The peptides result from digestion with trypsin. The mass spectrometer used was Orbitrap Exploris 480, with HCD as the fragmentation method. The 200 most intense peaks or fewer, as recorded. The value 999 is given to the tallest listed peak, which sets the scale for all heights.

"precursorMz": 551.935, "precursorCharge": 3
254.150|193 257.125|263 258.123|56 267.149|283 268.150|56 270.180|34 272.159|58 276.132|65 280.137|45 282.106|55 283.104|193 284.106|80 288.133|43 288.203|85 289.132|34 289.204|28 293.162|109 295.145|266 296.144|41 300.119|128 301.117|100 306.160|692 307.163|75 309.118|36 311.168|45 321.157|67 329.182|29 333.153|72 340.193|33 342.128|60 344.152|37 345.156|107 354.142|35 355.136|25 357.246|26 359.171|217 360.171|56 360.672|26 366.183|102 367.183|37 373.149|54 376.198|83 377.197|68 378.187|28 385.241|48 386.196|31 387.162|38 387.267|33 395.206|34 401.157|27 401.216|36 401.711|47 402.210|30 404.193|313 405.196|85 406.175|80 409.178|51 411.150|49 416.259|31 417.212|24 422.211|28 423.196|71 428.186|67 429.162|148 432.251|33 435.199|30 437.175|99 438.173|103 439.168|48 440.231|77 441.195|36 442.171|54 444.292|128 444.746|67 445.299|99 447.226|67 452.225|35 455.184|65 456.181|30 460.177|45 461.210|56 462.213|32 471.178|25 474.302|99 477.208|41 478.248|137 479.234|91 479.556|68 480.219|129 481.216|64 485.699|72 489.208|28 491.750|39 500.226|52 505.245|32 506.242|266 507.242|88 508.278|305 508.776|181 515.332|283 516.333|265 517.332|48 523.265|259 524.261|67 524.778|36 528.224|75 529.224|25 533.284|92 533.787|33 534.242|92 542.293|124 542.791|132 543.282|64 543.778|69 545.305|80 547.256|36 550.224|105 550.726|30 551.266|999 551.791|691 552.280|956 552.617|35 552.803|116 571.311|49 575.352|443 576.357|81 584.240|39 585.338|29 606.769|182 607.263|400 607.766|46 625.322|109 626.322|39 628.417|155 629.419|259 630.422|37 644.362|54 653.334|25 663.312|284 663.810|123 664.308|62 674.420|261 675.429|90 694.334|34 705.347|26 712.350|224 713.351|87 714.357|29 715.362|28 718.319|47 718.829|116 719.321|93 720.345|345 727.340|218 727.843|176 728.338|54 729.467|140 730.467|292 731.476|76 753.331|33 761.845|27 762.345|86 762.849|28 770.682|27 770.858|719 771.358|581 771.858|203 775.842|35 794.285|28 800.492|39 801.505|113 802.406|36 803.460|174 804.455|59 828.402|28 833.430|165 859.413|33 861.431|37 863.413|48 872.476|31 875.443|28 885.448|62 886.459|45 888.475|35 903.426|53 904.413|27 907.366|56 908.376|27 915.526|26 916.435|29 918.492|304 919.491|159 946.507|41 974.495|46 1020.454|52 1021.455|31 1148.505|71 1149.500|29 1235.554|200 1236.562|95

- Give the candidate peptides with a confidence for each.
  - ISQLLEDRDYDMR: 99%

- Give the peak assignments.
  306.160 -> y2, 428.186 -> y6^2, 485.699 -> y7^2, 550.224 -> y8^2, 606.769 -> y9^2, 663.312 -> y10^2, 727.340 -> y11^2, 770.858 -> y12^2, 329.182 -> b3, 289.132 -> y2-NH3, 718.829 -> y11-NH3^2, 761.845 -> y12-H2O^2, 762.345 -> y12-NH3^2, 311.168 -> b3-H2O, 307.163 -> y2 M+1, 550.726 -> y8^2 M+1, 663.810 -> y10^2 M+1, 664.308 -> y10^2 M+2, 727.843 -> y11^2 M+1, 728.338 -> y11^2 M+2, 762.849 -> y12-NH3^2 M+1, 771.358 -> y12^2 M+1, 771.858 -> y12^2 M+2
Likely interfering peptide: SPDEVTSVLR/2 at m/z 551.79, with 288.203 -> y2, 300.119 -> b3, 429.162 -> b4, 474.302 -> y4, 575.352 -> y5, 674.420 -> y6, 803.460 -> y7, 918.492 -> y8